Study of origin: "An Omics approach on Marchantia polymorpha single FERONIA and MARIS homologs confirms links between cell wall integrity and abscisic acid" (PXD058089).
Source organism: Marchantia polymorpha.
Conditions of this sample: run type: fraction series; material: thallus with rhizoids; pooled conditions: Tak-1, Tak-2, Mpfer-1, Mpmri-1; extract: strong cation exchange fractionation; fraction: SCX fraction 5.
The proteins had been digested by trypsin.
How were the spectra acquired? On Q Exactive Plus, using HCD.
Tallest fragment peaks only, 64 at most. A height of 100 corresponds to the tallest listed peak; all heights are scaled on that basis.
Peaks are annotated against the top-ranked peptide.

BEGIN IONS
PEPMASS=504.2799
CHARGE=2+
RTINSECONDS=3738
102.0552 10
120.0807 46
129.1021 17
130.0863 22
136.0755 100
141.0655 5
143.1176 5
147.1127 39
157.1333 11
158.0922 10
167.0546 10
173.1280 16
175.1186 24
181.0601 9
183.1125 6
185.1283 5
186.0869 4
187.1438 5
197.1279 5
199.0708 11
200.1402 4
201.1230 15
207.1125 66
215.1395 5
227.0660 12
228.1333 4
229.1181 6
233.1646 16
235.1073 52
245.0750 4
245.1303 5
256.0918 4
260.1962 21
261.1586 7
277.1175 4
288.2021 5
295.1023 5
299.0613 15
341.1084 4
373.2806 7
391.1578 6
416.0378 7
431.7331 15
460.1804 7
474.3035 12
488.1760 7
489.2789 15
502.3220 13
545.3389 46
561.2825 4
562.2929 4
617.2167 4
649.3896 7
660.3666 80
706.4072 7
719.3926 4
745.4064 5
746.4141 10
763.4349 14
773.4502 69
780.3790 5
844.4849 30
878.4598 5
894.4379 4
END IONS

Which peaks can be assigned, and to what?
- y1 +R, 175.1186
- y4 +SIV, 474.3035
- y5 +A, 545.3389
- y6 +D, 660.3666
- y7 +I, 773.4502
- y8 +A, 844.4849
- b2 +YA, 235.1073
- y1-NH3, 158.0922
- a2, 207.1125
- internal-AI-CO, 157.1333
- internal-SI-CO, 173.1280
- internal-SI-H2O, 183.1125
- internal-AI, 185.1283
- internal-SI, 201.1230
- internal-ID, 229.1181
- Imm-Y, 136.0755

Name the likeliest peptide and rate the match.
YAIDASIVR
Probability: 99%
Likely also present: EDGGFEIIK (2+, m/z 504.26): y1 147.1127, b2 245.0750, y2 260.1962, y3 373.2806, y4 502.3220, y5 649.3896, y6 706.4072, y7 763.4349, y8 878.4598